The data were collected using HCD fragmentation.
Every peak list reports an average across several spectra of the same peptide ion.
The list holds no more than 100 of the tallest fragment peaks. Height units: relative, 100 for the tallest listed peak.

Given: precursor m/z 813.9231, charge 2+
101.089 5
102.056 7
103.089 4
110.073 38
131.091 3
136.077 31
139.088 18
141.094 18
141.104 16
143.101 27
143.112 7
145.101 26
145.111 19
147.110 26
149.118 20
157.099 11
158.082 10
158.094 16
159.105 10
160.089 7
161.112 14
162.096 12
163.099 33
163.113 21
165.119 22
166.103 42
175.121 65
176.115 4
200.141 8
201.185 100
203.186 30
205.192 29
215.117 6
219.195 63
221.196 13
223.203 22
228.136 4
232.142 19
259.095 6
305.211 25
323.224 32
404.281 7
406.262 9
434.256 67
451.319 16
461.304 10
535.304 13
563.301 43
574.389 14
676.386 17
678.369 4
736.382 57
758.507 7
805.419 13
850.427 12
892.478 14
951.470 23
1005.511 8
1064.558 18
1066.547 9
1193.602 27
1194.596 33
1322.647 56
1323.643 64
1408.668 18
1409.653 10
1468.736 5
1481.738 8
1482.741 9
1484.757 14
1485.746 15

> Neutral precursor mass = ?
With 1.00728 as the proton mass, (m/z − 1.00728) × 2 = 1625.832 Da.

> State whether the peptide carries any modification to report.
Yes, it has an iTRAQ 8-plex tag on the N-terminus.

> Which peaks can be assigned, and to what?
434.256: b1 | 175.121: y1 | 736.382: y7 | 563.301: b2 | 1194.596: y11 isotope | 136.077: Imm-Y | 1193.602: y11 | 305.211: whole tag | 951.470: y9 | 232.142: y2 | 1064.558: y10 | 676.386: b3 | 158.094: y1-NH3 | 535.304: a2 | 805.419: precursor-NH3++ | 850.427: y8 | 406.262: a1 | 1005.511: b7 | 102.056: Imm-E | 215.117: y2-NH3

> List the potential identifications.
1. [iTRAQ8plex]-EELTNGGYNIGR - 99%

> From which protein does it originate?
Phosphopentomutase (deoB, P0A6K6), residues 199 to 210.

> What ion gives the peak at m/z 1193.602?
The m/z 1193.602 peak is y11, meaning the last 11 residues (ELTNGGYNIGR), charge 1+.